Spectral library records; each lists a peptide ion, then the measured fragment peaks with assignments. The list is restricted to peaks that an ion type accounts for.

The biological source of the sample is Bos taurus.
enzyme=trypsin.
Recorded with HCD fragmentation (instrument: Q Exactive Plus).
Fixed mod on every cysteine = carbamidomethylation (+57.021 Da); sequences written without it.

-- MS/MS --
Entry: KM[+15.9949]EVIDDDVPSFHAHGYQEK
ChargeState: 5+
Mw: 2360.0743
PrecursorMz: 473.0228
Product m/z   abundance  Annotation
    120.081           4  F immonium
    129.102          10      y1-H2O
    130.086           6      y1-NH3
    147.113           6          y1
    167.082           4  int PS-H2O
    185.092           6      int PS
    203.066          20   int DD-CO
    209.103           3      int HA
    212.139           7    b2-CH4SO
    229.118           8      int EV
    231.061          38      int DD
    258.145           8      y2-H2O
    276.135           4          b2
    276.157           4          y2
    277.086           6 int M[+15.9949]E
    285.135           3      int FH
    346.088          60     int DDD
    376.154          13 int M[+15.9949]EV
    404.213           4          y3
    405.179           6          b3
    434.207          26      y11+++
    440.251          18    b4-CH4SO
    469.220           7    int PSFH
    476.257           9          a4
    485.233           9        y8++
    487.225           3      b4-NH3
    504.249          66          b4
    540.255           7   int PSFHA
    558.764           8        y9++
    602.280          16       y10++
    607.273           4      y5-NH3
    617.333           7          b5
    624.301          12          y5
    641.801          11   y11-H2O++
    650.808         100       y11++
    677.316           5  int PSFHAH
    700.342           7       y12++
    757.854           3       y13++
    761.358          15          y6
    832.396          14          y7
    969.454           9          y8
   1300.605           4         y11
Probability correct: 99%

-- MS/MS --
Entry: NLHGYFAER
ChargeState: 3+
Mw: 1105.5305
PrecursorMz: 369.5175
Product m/z   abundance  Annotation
    120.081         100  F immonium
    136.076          18  Y immonium
    158.093           7      y1-NH3
    173.092           4   int AE-CO
    175.119          45          y1
    188.103           1        y3++
    195.088           6      int HG
    200.140           2          a2
    201.087           5      int AE
    223.155           1   int LH-CO
    251.150           7      int LH
    286.151           5      y2-H2O
    287.134           4      y2-NH3
    304.162          35          y2
    347.181           1      b3-H2O
    357.188           3      y3-H2O
    358.172           2      y3-NH3
    365.191           2          b3
    375.198          83          y3
    405.189           6      b4-NH3
    422.214           9          b4
    440.207           7        y7++
    522.266          14          y4
    557.285           5          a5
    568.250           4      b5-NH3
    585.278           6          b5
    685.332           2          y5
    742.353          19          y6
Probability correct: 99%

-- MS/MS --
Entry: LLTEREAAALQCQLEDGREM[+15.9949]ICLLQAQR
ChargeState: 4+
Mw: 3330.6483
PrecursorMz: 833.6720
Product m/z   abundance  Annotation
    133.043          18 C(cam) immonium
    157.134           9   int AL-CO
    175.119          12          y1
    185.129           8      int AL
    199.181          30          a2
    227.176          12          b2
    242.150          24      int LQ
    289.096          32      int QC
    374.214           8          y3
    402.178          10     int LQC
    478.264          21        b9++
    502.275          20          y4
    534.806           9       b10++
    615.359          21          y5
    678.849           9       b12++
    713.885          19 y12-CH4SO++
    728.450          17          y6
    745.882          45       y12++
    771.399          16 y13-CH4SO++
    803.397          34       y13++
    813.452          18          b7
    835.918          29 y14-CH4SO++
    858.911           9   y14-H2O++
    859.413          11   y14-NH3++
    867.918          79       y14++
    884.484          38          b8
    888.480          20          y7
    892.465          27 y15-CH4SO++
    924.461          56       y15++
    927.523          11          a9
    955.522         100          b9
    979.982          18   y16-NH3++
    980.477          23 y16-NH3++ M+1
    988.490          28       y16++
   1035.833          11      y26+++
   1100.534          10 y18-CH4SO++
   1101.036          16 y18-CH4SO++ M+1
   1124.011          15   y18-NH3++
   1132.536          19       y18++
   1196.665          38         b11
   1356.689           8         b12
Probability correct: 99%

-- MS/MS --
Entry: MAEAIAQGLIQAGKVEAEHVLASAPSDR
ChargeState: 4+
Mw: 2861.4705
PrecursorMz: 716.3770
Product m/z   abundance  Annotation
    157.134          19   int AI-CO
    173.092          11   int AE-CO
    175.090          90          a2
    175.119          37          y1
    183.078          14  int AE-H2O
    185.128          17      int AI
    199.180          36   int LI-CO
    200.103          16      int AQ
    201.087          57      int AE
    203.085          97          b2
    227.175          11      int LI
    257.125          23     int AQG
    272.124          47     int AEA
    314.170          12     int EAI
    332.128          69          b3
    370.209          18    int IAQG
    385.209          13    int AEAI
    403.165          66          b4
    474.231          29          y4
    488.255          11          a5
    516.249          10          b5
    526.778          18       y10++
    545.270          17          y5
    632.300          45          y6
    703.337          60          y7
    759.412          19      y22+++
    783.087          48      y23+++
    816.422         100          y8
    820.783          16      y24+++
    833.431          19       y16++
    844.453          14      y25+++
    868.950          28       y17++
    915.490          32          y9
    924.475          29   y18-NH3++
    932.975          25       y18++
    989.522          35       y19++
   1052.548          11         y10
   1074.579          31       y21++
Probability correct: 99%

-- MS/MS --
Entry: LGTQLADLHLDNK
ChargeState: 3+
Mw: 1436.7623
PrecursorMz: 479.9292
Product m/z   abundance  Annotation
    129.102          55      y1-H2O
    130.086          17      y1-NH3
    141.066          29  int GT-H2O
    143.118          16          a2
    147.113          27          y1
    159.076          16      int GT
    171.113          36          b2
    212.103          23  int TQ-H2O
    223.155           8   int LH-CO
    230.113          39      int TQ
    244.129          22      y2-NH3
    251.150          31      int LH
    261.156         100          y2
    269.124          41 int GTQ-H2O
    272.159           9          b3
    287.134          23     int GTQ
    300.155          16     int LAD
    313.666          24        y5++
    366.177          29     int DLH
    370.209          37        y6++
    376.182          28          y3
    382.208          15      b4-H2O
    437.216          12    int ADLH
    463.241          21        y8++
    489.267          44          y4
    519.782          25        y9++
    574.807          20   y10-H2O++
    575.302          33   y10-NH3++
    626.325          37          y5
    681.361           9      b7-H2O
    739.411          21          y6
    854.436          28          y7
    925.473          50          y8
   1038.554          28          y9
Probability correct: 99%